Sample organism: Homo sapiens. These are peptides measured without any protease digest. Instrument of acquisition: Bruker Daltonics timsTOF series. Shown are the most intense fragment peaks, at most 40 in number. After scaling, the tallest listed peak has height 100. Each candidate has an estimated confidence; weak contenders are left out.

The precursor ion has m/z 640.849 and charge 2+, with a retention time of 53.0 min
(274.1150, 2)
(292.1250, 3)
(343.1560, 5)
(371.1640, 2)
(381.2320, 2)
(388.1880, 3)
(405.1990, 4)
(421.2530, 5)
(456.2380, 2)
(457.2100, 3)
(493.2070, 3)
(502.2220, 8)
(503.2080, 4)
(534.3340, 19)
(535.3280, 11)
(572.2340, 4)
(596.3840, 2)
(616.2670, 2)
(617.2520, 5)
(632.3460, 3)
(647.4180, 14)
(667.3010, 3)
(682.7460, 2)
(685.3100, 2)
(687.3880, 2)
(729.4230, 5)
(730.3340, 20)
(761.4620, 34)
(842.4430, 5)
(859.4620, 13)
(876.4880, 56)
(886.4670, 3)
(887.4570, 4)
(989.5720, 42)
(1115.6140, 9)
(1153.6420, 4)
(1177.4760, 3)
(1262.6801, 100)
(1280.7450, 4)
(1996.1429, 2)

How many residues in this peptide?
Peptide length = 10 residues.

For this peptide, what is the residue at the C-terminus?
Phenylalanine, symbol F.

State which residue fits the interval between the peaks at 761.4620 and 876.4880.
Here the gap is 115.0260, a match for aspartate (D) with its residue mass of 115.0269.

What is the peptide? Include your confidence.
QYLDNLLVRF
Confidence: 99%

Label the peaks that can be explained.
y7 at 876.4880 | y8 at 989.5720 | y6 at 761.4620 | b6-NH3 at 730.3340 | y4 at 534.3340 | y5 at 647.4180 | y7-NH3 at 859.4620 | y4 13C at 535.3280 | b9 at 1115.6140 | b4-H2O at 502.2220 | b5-NH3 at 617.2520 | b7-H2O at 842.4430 | internal LDN at 343.1560 | y3 at 421.2530 | b4-NH3 at 503.2080 | b3-NH3 at 388.1880 | b2 at 292.1250 | b2-H2O at 274.1150 | y6++ at 381.2320 | b5-H2O at 616.2670 | internal LDNL at 456.2380

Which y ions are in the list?
y3, y4, y5, y6, y7 and y8.

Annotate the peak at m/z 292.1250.
The ion b2 accounts for m/z 292.1250: the first 2 residues (QY), charge 1+.

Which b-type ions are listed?
b2 and b9.

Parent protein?
Phosphatidylinositol 4,5-bisphosphate 3-kinase catalytic subunit alpha isoform (PIK3CA, P42336), residues 643 to 652.